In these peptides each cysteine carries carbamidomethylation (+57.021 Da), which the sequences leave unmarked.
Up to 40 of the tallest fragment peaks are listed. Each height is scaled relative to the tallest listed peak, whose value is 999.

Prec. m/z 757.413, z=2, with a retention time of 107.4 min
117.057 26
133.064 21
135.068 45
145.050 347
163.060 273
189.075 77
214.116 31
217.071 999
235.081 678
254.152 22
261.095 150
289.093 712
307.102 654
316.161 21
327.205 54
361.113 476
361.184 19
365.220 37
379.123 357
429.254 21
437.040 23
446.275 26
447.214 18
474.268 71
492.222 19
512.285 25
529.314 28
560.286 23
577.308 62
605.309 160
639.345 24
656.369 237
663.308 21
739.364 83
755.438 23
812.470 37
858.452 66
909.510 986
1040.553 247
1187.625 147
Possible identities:
- GGVLFMPGVPGVVER (99%)
PTMs: none | Elemental formula: C69H112N18O18S | Monoisotopic mass: 1512.8123 Da | Neutral mass: 1512.811 Da | Order taken from the database: G1-V3, P10-R15
What each peak is: b3 = 214.12; b4 = 327.21; a5 = 446.28; b5 = 474.27; b6 = 605.31; y6-NH3 = 639.35; y6 = 656.37; y7 = 755.44; y8 = 812.47; b9 = 858.45; y9 = 909.51; y10 = 1040.55; y11 = 1187.63

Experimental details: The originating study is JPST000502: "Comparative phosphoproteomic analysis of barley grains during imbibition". Experimental condition: organism: Hordeum vulgare; strain: Golden Promise; material: embryo; extract: phosphopeptide enrichment (HAMMOC, titania). Enzymatic digestion was performed using trypsin. What were the spectra measured on? TripleTOF 5600.